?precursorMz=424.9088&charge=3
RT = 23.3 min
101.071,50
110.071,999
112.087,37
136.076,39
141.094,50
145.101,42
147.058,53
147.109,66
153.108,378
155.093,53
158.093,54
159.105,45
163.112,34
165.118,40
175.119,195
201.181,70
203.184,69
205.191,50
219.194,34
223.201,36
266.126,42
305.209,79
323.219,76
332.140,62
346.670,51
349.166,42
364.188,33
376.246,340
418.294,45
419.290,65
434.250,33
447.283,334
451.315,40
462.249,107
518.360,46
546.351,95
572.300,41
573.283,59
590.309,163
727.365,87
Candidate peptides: {"(+304.21)-AAVHQLC(+71.04)R": "high, 90%"}
PTMs: an iTRAQ 8-plex tag on the N-terminus and propionamide on C7
Calculated monoisotopic mass: 1271.7075 Da
Intensity explained: 67%
Bond coverage: 7 of 7
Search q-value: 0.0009
Protein: Dihydropteridine reductase (QDPR, A0A452E3X0)
Taxon: Capra hircus
Order not fixed by the main ion series: none
Matched peaks: Imm-Q at 101.071, Imm-H at 110.071, Imm-R-17 at 112.087, y1-17 at 158.093, y1 at 175.119, internal-HQ at 266.126, y2-17 at 332.140, y2 at 349.166, y5^2+ at 364.188, b1 at 376.246, a2 at 419.290, b2 at 447.283, y3 at 462.249, a3 at 518.360, b3 at 546.351, y4-18 at 572.300, y4-17 at 573.283, y4 at 590.309, y5 at 727.365

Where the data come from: The analysed material came from Capra hircus. The sample: strain: Anhui white goat; material: ovary; itraq mix: prepubertal and pubertal ovaries. For digestion, trypsin was used. Instrument: Q Exactive HF.